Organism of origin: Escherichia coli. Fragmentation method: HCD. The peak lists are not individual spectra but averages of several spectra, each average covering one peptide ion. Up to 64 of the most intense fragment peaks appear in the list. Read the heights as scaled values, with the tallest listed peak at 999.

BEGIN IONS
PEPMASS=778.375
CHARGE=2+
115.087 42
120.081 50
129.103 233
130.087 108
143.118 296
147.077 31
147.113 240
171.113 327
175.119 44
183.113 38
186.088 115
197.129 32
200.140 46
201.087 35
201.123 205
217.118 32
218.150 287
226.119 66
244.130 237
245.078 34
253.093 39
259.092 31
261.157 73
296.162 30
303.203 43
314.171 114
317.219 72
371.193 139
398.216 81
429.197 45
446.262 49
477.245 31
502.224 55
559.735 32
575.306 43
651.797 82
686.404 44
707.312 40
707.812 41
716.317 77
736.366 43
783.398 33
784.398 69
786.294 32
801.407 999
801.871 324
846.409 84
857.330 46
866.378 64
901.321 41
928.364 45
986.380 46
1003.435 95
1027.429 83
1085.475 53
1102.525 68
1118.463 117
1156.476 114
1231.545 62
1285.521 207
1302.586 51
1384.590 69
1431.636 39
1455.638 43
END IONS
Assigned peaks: 147.113: y1, 218.150: y2, 317.219: y3, 446.262: y4, 171.113: b2, 371.193: b4, 736.366: b7, 129.103: y1-H2O, 130.087: y1-NH3, 200.140: y2-H2O, 201.123: y2-NH3, 143.118: a2, 296.162: int(EAL-H2O), 314.171: int(EAL), 429.197: int(EALD)
Candidates, best first: {"AVEALDHC[+57.0215]VDEVAK": 0.99}
PTMs: carbamidomethylation on C8 | Monoisotopic mass: 1554.7348 Da | Intensity explained: 34% | Bonds covered: 7 of 13